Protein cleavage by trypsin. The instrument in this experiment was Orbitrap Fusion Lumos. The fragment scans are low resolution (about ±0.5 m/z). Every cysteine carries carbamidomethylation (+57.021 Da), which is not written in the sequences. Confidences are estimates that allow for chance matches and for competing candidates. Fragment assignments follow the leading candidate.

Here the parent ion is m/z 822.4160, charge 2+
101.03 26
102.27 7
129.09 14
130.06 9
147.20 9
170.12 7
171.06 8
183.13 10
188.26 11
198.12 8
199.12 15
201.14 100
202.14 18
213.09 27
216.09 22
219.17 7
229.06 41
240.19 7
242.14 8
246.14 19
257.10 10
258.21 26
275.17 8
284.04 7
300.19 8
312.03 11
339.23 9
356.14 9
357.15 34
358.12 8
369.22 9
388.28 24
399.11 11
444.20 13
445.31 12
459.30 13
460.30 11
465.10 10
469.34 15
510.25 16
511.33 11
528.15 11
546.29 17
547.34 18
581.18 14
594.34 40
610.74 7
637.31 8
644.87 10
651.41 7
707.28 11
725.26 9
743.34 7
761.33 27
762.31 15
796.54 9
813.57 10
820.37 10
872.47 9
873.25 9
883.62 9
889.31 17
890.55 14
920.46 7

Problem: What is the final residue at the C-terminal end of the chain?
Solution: That is lysine (K).

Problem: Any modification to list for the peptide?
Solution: None to report.

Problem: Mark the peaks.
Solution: 201.14 = a2 | 229.06 = b2 | 357.15 = b3 | 761.33 = y7 | 388.28 = y3 | 889.31 = y8 | 546.29 = y5 | 762.31 = y7 M+1 | 129.09 = y1-H2O | 444.20 = b4 | 459.30 = y4 | 257.10 = y2-H2O | 813.57 = precursor-H2O 2+ | 147.20 = y1 | 339.23 = b3-H2O | 872.47 = y8-NH3 | 358.12 = b3 M+1 | 275.17 = y2 | 743.34 = y7-H2O

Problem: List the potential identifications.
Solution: DLQSPDVQSQSALQK, 99%

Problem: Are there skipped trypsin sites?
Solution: No, none.

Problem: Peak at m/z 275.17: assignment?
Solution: Assignment for m/z 275.17: y2, i.e. the last 2 residues (QK), charge 1+.